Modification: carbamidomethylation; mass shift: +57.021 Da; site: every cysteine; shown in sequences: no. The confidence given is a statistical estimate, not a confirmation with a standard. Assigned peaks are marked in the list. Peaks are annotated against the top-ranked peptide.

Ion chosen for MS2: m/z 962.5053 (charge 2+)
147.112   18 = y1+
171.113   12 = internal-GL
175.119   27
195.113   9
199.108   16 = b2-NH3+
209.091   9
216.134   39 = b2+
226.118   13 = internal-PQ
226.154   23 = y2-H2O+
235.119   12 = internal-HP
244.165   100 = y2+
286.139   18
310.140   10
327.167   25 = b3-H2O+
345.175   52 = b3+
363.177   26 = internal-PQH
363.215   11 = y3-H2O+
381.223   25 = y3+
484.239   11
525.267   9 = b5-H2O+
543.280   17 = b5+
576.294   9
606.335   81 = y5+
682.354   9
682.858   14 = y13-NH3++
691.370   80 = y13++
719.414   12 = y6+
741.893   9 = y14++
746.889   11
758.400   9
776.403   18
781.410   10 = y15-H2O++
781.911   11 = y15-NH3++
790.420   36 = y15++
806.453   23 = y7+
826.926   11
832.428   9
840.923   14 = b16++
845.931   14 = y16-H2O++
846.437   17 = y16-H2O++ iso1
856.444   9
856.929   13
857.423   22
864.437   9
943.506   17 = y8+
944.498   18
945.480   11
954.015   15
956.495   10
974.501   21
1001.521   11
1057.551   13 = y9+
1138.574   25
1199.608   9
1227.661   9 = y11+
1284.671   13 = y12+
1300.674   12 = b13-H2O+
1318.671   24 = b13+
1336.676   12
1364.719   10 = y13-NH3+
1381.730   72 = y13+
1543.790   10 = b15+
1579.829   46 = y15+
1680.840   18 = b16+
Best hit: SKEPTPGGLNHSLPQHPK
Match confidence: firm, 99%
Not ruled out: none close
Molecular formula: C84H134N26O26; Monoisotopic mass: 1922.9963 Da; Bond coverage: 14 of 17; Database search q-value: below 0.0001; Source protein: Histone deacetylase 5 (HDAC5, Q9UQL6); Species: Homo sapiens; Measured neutral mass: 1922.996 Da; Residues the ladder does not order: S1-K2, G8-L9, P14-Q15

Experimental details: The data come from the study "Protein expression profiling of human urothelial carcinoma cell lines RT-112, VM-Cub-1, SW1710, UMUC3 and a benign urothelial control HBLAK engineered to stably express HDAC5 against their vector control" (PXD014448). Species: Homo sapiens. Conditions of this sample: strain: SW1710; material: cultured cells; genotype: HDAC5 overexpression (lentiviral); health: urothelial carcinoma; medium: DMEM GlutaMAX with 10% fetal calf serum. Protease for the digest: trypsin. Data were collected with HCD fragmentation on Q Exactive.